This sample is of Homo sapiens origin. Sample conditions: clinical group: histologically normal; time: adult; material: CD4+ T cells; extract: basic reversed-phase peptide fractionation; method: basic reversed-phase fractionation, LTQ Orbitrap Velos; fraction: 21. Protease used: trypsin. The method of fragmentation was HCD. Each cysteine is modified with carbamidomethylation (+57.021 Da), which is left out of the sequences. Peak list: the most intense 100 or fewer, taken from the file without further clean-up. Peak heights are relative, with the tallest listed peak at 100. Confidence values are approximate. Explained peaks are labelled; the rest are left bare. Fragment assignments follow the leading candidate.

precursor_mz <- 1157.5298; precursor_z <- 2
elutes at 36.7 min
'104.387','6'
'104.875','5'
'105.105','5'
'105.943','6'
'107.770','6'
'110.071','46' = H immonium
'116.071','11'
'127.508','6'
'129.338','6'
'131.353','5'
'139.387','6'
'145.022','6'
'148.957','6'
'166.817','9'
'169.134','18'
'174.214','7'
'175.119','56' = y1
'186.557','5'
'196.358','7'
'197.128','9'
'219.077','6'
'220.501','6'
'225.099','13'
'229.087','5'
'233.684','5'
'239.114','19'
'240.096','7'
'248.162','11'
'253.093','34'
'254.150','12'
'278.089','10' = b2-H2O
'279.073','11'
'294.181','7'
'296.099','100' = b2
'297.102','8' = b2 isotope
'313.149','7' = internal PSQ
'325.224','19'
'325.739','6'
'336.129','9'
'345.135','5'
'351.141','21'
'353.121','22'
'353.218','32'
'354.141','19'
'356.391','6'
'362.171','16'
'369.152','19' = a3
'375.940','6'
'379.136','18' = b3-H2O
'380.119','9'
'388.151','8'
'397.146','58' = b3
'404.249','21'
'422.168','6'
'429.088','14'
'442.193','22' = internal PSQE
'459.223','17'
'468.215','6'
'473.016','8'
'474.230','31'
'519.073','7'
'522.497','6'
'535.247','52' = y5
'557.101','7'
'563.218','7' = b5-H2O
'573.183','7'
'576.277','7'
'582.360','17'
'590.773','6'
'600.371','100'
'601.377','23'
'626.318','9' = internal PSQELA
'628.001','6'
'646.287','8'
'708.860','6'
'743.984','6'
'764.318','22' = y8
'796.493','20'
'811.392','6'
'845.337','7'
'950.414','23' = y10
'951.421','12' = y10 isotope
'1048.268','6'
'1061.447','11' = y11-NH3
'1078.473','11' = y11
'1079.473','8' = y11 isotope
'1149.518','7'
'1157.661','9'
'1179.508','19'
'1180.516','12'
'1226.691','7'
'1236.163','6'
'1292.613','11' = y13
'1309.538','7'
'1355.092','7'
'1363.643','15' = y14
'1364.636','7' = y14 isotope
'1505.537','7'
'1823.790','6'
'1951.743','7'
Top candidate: (carb)-DHTPSQELALTQSVGGDSSADR (very likely, 90%)
Elemental formula: C92H148N30O40 | Calculated monoisotopic mass: 2313.0469 Da | Precursor error: -0.8 ppm | Explained intensity: 37% | Backbone bonds with an ion: 9 of 21 | From protein: N(6)-adenosine-methyltransferase catalytic subunit METTL3 (METTL3, Q86U44) | Residues: 346-367 | Protein's organism: Homo sapiens | Precursor neutral mass: 2313.045 Da | Stretches of unproven order: D1-H2, P4-L8, L10-T11, S13-V14, G15-D17, S18-D21